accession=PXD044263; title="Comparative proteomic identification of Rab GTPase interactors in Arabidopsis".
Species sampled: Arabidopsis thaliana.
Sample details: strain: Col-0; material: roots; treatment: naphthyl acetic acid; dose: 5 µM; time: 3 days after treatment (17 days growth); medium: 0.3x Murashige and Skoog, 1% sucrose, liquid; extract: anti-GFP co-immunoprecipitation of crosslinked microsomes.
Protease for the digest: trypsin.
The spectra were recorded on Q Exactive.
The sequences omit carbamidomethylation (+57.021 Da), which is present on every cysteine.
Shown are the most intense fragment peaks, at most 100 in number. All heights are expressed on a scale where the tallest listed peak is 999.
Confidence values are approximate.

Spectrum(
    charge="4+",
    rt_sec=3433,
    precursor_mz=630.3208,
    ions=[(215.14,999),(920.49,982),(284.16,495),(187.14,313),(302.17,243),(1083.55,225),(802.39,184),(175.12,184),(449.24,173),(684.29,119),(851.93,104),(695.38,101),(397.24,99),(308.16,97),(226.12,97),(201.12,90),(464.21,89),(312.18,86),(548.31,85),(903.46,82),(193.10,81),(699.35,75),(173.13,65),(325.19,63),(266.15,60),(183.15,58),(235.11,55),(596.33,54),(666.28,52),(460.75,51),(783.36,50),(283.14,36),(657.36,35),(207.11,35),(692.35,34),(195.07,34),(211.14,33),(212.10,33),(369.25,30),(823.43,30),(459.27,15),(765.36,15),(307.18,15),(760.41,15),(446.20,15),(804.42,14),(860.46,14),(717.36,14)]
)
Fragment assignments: 175.12 y1 +R, 312.18 y2 +H, 449.24 y3 +H, 548.31 y4 +V, 695.38 y5 +F, 823.43 y6 +Q, 920.49 y7 +P, 460.75 y7 2+, 1083.55 y8 +Y, 692.35 y11 2+ +GDK, 802.39 y13 2+ +GY, 851.93 y14 2+ +V, 212.10 b2 +NP, 325.19 b3 +L, 717.36 b7, 903.46 y7-NH3, 765.36 y12-NH3 2+, 195.07 b2-NH3, 307.18 b3-H2O, 308.16 b3-NH3, 699.35 b7-H2O, 183.15 int(PL-CO), 207.11 int(SF-CO), 211.14 int(PL), 226.12 int(PQ), 235.11 int(SF), 464.21 int(YGDK)
Candidates, best first: {"NPLGTSFVVGYGDKYPQFVHHR": 0.99}
Mods: none
Molecular formula: C117H168N32O31
Calculated mass: 2517.2553 Da
Precursor mass error: -0.5 ppm
Matched intensity: 51%
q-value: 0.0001
Stretches of unproven order: N1-P2, G4-F7, G10-Y11, G12-K14